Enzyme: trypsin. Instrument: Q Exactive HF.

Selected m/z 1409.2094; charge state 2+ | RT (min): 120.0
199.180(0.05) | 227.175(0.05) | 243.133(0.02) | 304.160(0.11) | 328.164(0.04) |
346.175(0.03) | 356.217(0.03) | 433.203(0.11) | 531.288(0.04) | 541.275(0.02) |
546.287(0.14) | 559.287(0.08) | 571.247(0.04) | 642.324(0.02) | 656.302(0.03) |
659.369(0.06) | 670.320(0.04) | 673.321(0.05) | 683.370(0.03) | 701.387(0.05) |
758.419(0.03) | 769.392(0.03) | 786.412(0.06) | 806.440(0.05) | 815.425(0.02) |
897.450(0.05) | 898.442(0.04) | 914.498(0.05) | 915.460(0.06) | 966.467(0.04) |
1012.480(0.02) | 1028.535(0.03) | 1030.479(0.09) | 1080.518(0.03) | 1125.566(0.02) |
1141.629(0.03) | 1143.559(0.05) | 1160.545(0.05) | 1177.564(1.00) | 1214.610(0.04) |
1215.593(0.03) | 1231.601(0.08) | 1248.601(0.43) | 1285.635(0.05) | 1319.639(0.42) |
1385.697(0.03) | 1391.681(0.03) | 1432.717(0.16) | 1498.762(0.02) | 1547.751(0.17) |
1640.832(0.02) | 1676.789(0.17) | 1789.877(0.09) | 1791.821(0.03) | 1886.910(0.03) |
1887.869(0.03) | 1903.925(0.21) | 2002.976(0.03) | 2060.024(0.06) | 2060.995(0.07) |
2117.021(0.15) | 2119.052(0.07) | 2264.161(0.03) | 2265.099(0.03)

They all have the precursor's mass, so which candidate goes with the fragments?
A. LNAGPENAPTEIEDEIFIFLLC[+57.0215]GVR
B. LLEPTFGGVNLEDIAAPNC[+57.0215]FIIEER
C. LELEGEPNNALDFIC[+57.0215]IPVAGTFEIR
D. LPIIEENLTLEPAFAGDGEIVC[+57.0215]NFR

Option B: LLEPTFGGVNLEDIAAPNC[+57.0215]FIIEER. Looking at matched b and y ions, we get 1 for A, 29 for B, 3 for C and 0 for D.

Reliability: 0.99
Marked peaks:
304.16,y2 +ER
433.20,y3 +E
546.29,y4 +I
659.37,y5 +I
806.44,y6 +F
966.47,y7 +C[+57.0215]
1080.52,y8 +N
1177.56,y9 +P
1248.60,y10 +A
1319.64,y11 +A
1432.72,y12 +I
1547.75,y13 +D
1676.79,y14 +E
1789.88,y15 +L
1903.93,y16 +N
2002.98,y17 +V
2060.02,y18 +G
2117.02,y19 +G
1231.60,y22 2+ +PTF
227.18,b2 +LL
356.22,b3 +E
701.39,b6 +PTF
815.43,b8 +GG
914.50,b9 +V
1028.54,b10 +N
1141.63,b11 +L
1385.70,b13 +ED
1498.76,b14 +I
1640.83,b16 +AA
1160.55,y9-NH3
1886.91,y16-NH3
683.37,b6-H2O
199.18,a2
243.13,int(LE)
328.16,int(PTF-H2O)
346.18,int(PTF)
559.29,int(PTFGGV)